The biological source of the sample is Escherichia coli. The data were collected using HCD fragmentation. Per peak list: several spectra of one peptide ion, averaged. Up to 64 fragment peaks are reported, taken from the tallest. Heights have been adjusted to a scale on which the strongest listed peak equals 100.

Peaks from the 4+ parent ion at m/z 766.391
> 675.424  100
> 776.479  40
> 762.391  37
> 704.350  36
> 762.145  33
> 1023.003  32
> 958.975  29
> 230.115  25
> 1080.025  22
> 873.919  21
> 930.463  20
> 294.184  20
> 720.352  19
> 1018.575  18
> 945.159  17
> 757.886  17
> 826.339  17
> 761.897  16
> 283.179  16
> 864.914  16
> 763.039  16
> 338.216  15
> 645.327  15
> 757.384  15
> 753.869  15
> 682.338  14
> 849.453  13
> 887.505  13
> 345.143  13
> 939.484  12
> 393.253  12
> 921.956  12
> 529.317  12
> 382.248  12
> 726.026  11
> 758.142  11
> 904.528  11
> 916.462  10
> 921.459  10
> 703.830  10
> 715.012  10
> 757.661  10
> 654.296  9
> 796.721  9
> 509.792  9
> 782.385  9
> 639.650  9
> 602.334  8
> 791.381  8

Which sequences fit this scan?
TQDATHGN[Deamidated]SLSHRVPGSIGQNQTPGKVFK, very high

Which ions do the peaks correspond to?
675.42 [y6] | 776.48 [y7] | 762.39 [p-NH3⁴⁺+i] | 762.15 [p-NH3⁴⁺] | 1023.00 [b20²⁺] | 958.98 [b19²⁺] | 230.12 [b2] | 1080.03 [b21²⁺] | 873.92 [b17²⁺] | 930.46 [b18²⁺] | 294.18 [y2] | 720.35 [b21³⁺] | 1018.58 [y9] | 945.16 [y27³⁺] | 826.34 [b8] | 761.90 [p-H2O⁴⁺] | 283.18 [int(PGK)] | 864.91 [b17-H2O²⁺] | 763.04 [b22³⁺] | 338.22 [y6²⁺] | 682.34 [b20³⁺] | 849.45 [y24³⁺] | 887.51 [y8-NH3] | 345.14 [b3] | 393.25 [y3] | 921.96 [b18-NH3²⁺] | 529.32 [int(PGKVF)] | 382.25 [int(PGKV)] | 904.53 [y8] | 921.46 [b18-H2O²⁺] | 703.83 [b13²⁺] | 654.30 [b6] | 796.72 [b23³⁺] | 509.79 [y9²⁺] | 639.65 [b19³⁺] | 602.33 [y11²⁺]

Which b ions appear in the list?
b2, b3, b6, b8, b13, b17, b18, b19, b20, b21, b22 and b23.

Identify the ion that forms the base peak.
It is y6 at m/z 675.424: the last 6 residues (PGKVFK), charge 1+.

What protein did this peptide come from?
Large ribosomal subunit protein uL3 (rplC, P60438), residues 129 to 157.

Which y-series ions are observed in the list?
y2, y3, y6, y7, y8, y9, y11, y24 and y27.